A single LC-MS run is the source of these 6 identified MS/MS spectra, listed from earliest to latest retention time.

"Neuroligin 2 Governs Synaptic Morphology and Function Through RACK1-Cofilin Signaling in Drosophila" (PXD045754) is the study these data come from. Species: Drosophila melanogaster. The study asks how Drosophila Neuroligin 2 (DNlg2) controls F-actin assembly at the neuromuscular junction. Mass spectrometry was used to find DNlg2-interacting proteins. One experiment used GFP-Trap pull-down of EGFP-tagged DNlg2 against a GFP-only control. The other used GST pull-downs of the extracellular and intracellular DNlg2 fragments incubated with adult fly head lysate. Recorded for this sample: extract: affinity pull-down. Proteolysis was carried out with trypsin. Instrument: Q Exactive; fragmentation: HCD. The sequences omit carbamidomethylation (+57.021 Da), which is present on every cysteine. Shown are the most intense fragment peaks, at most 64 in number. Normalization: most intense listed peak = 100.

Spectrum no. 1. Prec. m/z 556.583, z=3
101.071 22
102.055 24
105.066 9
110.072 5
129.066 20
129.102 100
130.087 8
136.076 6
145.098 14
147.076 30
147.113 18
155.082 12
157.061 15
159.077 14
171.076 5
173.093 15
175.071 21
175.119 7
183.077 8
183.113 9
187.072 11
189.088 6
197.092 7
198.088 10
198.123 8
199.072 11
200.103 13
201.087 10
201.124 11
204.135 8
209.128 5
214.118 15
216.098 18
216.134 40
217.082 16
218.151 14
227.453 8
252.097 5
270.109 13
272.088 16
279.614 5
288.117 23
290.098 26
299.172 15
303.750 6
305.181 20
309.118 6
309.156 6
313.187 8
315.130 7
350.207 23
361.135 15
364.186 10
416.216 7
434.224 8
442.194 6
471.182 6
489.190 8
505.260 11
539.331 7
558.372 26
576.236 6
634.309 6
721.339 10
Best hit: SSDAQSQATASEAESKA (99%)
Peak assignments:
- immonium Q, 101.071
- immonium E, 102.055
- a2, 147.076
- b2-H2O, 157.061
- b2, 175.071
- y2-NH3, 201.124
- y2, 218.151
- int ASE-H2O, 270.109
- b3-H2O, 272.088
- int ASE, 288.117
- b3, 290.098
- y3, 305.181
- int DAQ, 315.130
- b4, 361.135
- y4-H2O, 416.216
- y4, 434.224
- b5-H2O, 471.182
- b5, 489.190
- y5, 505.260
- y6, 634.309
- y7, 721.339

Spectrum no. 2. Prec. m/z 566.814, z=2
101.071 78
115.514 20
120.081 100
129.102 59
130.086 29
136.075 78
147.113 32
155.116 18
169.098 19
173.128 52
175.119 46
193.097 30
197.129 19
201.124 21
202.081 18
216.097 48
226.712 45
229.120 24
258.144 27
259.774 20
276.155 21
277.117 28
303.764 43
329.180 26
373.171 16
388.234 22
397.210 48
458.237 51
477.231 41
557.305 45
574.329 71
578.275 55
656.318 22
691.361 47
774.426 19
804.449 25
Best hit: LSQLLTSNEK (99%)
Peak assignments:
- immonium Q, 101.071
- y1-H2O, 129.102
- y1-NH3, 130.086
- y1, 147.113
- a2, 173.128
- b2, 201.124
- y2-H2O, 258.144
- y2, 276.155
- b3, 329.180
- y3-NH3, 373.171
- y8-NH3++, 458.237
- y4, 477.231
- y5, 578.275
- y6, 691.361
- y7, 804.449

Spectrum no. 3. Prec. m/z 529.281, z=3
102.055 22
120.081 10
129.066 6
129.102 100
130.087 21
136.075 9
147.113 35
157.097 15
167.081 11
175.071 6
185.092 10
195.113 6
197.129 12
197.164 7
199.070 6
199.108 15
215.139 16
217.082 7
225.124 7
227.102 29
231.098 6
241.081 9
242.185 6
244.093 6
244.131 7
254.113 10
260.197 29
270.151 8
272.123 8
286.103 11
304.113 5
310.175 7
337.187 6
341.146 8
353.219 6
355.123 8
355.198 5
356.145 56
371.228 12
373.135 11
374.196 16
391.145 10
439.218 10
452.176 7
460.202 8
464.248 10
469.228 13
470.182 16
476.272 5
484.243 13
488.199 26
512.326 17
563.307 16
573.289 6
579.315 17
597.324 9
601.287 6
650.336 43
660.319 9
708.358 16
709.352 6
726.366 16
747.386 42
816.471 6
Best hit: ELKPEELPSSSEIK (99%)
Peak assignments:
- a1, 102.055
- y1-H2O, 129.102
- y1-NH3, 130.087
- y1, 147.113
- a2, 215.139
- b2-H2O, 225.124
- y2-H2O, 242.185
- int PSS-H2O, 254.113
- y2, 260.197
- int PSS, 272.123
- int SSE-H2O, 286.103
- int SSE, 304.113
- int KPE-H2O, 337.187
- b3-H2O, 353.219
- int KPE, 355.198
- int PEE, 356.145
- b3, 371.228
- y7++, 374.196
- int SSSE, 391.145
- int PEEL, 469.228
- y4, 476.272
- int KPEE, 484.243
- int PSSSE, 488.199
- y5, 563.307
- b5-H2O, 579.315
- b5, 597.324
- y6, 650.336
- b6-H2O, 708.358
- b6, 726.366
- y7, 747.386

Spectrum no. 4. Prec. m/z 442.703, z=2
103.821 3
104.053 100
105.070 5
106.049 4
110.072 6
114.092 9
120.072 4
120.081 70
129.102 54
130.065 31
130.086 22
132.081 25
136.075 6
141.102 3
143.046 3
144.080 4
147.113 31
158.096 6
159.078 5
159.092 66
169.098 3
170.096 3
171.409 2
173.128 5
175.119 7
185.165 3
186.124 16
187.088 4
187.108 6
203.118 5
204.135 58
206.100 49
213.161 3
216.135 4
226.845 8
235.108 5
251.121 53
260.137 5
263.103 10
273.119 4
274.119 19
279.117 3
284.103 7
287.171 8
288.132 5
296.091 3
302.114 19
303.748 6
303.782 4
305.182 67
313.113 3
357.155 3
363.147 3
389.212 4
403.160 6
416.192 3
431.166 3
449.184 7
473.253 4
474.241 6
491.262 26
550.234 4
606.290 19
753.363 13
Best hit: MFDWTGK (99%)
Peak assignments:
- immonium M, 104.053
- immonium F, 120.081
- y1-H2O, 129.102
- y1-NH3, 130.086
- y1, 147.113
- int TG, 159.078
- immonium W, 159.092
- y2-H2O, 186.124
- y2-NH3, 187.108
- y2, 204.135
- int FD-CO, 235.108
- a2, 251.121
- int FD, 263.103
- int DW-CO, 274.119
- b2, 279.117
- y3-H2O, 287.171
- int DW, 302.114
- y3, 305.182
- int DWT, 403.160
- int FDW, 449.184
- y4-H2O, 473.253
- y4, 491.262
- int FDWT, 550.234
- y5, 606.290
- y6, 753.363

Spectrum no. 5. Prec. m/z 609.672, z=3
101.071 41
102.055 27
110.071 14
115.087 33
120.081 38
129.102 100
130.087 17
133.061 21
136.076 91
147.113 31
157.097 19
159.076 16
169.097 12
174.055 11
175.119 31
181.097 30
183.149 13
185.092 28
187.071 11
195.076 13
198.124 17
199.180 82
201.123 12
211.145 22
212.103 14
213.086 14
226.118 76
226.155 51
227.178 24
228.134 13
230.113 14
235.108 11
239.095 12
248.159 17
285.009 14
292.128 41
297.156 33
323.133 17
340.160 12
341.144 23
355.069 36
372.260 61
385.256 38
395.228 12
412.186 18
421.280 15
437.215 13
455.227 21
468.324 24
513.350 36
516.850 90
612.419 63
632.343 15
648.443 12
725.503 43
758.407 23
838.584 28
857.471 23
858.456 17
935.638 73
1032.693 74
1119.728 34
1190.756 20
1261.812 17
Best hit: YQILNPAGIVGVDDPKK (90%)
Peak assignments:
- immonium Q, 101.071
- y1-H2O, 129.102
- y1-NH3, 130.087
- immonium Y, 136.076
- y1, 147.113
- b2, 292.128
- y3, 372.260
- b5, 632.343
- y7, 758.407
- y8, 857.471
Likely also present: IIDPQAASPPLIVKPLR/3 at m/z 610.04, with y1 175.119, y3 385.256, y4 513.350, y5 612.419, y6 725.503, y7 838.584, y8 935.638, y9 1032.693, y10 1119.728, y11 1190.756

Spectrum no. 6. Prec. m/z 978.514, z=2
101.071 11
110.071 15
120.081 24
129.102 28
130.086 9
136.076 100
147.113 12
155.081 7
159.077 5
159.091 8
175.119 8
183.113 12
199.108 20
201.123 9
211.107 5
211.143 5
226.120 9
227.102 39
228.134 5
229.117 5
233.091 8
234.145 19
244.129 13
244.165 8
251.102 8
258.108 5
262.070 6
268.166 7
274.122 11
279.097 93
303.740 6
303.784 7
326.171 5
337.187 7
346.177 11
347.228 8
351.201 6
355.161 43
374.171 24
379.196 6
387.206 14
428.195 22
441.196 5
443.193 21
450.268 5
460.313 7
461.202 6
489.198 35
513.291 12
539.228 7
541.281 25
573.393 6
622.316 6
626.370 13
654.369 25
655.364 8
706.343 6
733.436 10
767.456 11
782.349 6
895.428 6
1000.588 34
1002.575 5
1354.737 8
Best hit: (pyro)-QVYDLPEQPGLCLLLSK (99%)
Peak assignments:
- immonium Q, 101.071
- y1-H2O, 129.102
- y1-NH3, 130.086
- immonium Y, 136.076
- y1, 147.113
- a2, 183.113
- b2, 211.107
- y2, 234.145
- int PGL, 268.166
- int DLP, 326.171
- a3, 346.177
- y3, 347.228
- int PEQ, 355.161
- b3, 374.171
- int LCL, 387.206
- int PGLC, 428.195
- y4, 460.313
- a4, 461.202
- b4, 489.198
- int PGLCL, 541.281
- y5, 573.393
- int PEQPGL, 622.316
- int PGLCLL, 654.369
- y6, 733.436
- y9, 1000.588
- y12, 1354.737